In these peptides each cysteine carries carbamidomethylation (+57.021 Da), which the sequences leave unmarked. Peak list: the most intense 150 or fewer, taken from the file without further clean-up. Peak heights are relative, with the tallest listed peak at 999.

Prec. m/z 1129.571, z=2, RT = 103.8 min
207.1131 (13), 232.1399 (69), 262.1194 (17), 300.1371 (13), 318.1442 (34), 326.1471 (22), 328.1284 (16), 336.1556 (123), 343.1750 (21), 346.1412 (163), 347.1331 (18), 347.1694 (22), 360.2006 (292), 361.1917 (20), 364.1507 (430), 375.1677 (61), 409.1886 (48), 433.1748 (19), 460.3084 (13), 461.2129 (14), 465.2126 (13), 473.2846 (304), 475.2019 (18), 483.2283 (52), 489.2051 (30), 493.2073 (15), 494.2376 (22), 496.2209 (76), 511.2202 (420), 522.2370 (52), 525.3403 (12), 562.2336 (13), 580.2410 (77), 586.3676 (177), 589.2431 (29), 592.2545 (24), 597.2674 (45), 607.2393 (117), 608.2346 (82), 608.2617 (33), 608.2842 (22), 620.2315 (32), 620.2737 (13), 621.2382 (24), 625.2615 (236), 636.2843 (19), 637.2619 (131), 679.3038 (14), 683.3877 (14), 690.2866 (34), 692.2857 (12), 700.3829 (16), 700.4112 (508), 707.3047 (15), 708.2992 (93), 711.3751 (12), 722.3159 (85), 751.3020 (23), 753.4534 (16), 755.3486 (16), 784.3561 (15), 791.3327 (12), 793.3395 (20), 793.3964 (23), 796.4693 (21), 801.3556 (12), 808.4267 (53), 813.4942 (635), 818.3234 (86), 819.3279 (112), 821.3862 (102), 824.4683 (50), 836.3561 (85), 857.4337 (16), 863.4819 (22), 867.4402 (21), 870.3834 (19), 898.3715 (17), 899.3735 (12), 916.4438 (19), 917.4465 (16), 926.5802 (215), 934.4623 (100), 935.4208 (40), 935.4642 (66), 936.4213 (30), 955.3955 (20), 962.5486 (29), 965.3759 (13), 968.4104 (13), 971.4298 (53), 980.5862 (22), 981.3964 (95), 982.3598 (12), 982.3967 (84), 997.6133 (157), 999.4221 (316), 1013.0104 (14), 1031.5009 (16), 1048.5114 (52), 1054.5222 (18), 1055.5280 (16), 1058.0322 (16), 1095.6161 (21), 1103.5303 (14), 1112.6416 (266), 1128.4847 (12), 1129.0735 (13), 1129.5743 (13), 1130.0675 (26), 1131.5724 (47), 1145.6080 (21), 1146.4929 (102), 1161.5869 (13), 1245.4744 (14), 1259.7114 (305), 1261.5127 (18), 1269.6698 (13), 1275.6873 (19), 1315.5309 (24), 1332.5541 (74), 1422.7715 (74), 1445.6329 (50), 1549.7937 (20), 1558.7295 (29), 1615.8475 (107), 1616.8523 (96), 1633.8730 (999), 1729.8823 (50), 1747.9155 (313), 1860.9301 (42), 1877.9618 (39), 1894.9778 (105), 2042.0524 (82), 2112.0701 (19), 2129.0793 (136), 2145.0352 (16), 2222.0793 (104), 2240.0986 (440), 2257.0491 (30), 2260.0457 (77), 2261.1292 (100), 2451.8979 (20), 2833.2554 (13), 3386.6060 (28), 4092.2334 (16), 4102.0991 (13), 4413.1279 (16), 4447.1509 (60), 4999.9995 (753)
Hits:
1) [+42.0106]-SSFFNPNYFDAIINLIQGR (high, 99%)
Molecular formula: C105H152N26O30 | Monoisotopic mass: 2257.1168 Da | Share of listed intensity explained: 67% | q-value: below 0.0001
Peak assignments: 232.1399 y2, 262.1194 internal FN, 326.1471 internal NPN, 336.1556 a3, 343.1750 y3-NH3, 346.1412 b3-H2O, 360.2006 y3, 364.1507 b3, 375.1677 internal PNY, 409.1886 internal FFN, 473.2846 y4, 493.2073 b4-H2O, 496.2209 internal SFFN, 511.2202 b4, 522.2370 internal PNYF, 586.3676 y5, 597.2674 a5, 608.2346 b5-NH3, 625.2615 b5, 637.2619 internal PNYFD, 683.3877 y6-NH3, 700.4112 y6, 708.2992 internal PNYFDA, 722.3159 b6, 796.4693 y7-NH3, 808.4267 y14-H2O^2+, 813.4942 y7, 819.3279 b7-NH3, 836.3561 b7, 926.5802 y8, 971.4298 a8, 980.5862 y9-NH3, 997.6133 y9, 999.4221 b8, 1013.0104 y17-NH3^2+, 1095.6161 y10-NH3, 1112.6416 y10, 1146.4929 b9, 1259.7114 y11, 1261.5127 b10, 1315.5309 b11-NH3, 1332.5541 b11, 1422.7715 y12, 1445.6329 b12, 1558.7295 b13, 1615.8475 y14-H2O, 1616.8523 y14-H2O M+1, 1633.8730 y14, 1747.9155 y15, 1877.9618 y16-NH3, 1894.9778 y16, 2042.0524 y17, 2112.0701 y18-NH3, 2129.0793 y18

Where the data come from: Material from Adineta vaga was analysed. Experimental condition: material: whole animal soluble protein extract. The protein sample was treated with trypsin for digestion. Spectra were acquired on timsTOF Pro.